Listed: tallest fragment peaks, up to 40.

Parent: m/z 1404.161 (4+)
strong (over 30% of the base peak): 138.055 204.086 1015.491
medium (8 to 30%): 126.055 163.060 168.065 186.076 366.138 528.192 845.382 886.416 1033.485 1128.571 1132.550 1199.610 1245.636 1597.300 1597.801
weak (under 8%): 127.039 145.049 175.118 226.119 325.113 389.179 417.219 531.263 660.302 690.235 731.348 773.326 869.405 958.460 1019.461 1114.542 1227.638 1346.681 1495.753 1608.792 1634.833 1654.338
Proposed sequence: no reliable match

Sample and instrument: The sample: material: tempeh; extract: SDS lysate, S-Trap tryptic peptides. The proteins had been digested by trypsin. MS2 spectra: HCD, acquired on Orbitrap Exploris 480.